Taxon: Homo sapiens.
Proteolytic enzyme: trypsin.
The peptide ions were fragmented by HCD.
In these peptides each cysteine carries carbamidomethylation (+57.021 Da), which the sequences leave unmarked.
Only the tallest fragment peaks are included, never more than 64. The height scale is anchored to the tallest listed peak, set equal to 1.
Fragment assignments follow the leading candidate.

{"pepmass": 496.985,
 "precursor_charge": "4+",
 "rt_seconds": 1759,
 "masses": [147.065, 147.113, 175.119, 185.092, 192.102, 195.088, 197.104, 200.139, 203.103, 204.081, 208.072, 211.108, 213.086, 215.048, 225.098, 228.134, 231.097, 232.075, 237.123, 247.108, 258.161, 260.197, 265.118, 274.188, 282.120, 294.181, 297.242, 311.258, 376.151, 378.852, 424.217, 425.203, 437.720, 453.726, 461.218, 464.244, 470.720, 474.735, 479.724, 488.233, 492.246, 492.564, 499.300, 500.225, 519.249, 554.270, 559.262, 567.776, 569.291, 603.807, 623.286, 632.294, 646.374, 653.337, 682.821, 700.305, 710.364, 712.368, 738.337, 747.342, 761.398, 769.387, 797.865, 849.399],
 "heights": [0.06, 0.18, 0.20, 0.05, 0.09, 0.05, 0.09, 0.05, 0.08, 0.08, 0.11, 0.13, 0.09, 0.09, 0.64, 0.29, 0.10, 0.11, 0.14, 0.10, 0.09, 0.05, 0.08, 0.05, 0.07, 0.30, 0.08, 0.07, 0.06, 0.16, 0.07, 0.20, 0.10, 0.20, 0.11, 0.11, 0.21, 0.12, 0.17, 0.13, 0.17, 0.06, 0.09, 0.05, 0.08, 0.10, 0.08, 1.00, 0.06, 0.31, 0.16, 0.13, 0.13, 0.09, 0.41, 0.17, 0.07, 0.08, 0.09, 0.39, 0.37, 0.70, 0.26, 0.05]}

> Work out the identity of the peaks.
175.119 y1 +R, 437.720 y6^2, 519.249 y7^2 +Y, 567.776 y8^2 +P, 378.852 y8^3, 632.294 y9^2 +E, 682.821 y10^2 +T, 747.342 y11^2 +E, 797.865 y12^2 +T, 228.134 b2 +VQ, 492.246 b4 +YT, 559.262 y8-17^2, 623.286 y9-18^2, 738.337 y11-18^2, 211.108 b2-17, 200.139 a2

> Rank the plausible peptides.
VQYTETEPYHNYRER
Confidence: almost certain

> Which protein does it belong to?
Zinc finger CCCH domain-containing protein 18 (ZC3H18, Q86VM9), residues 390 to 404.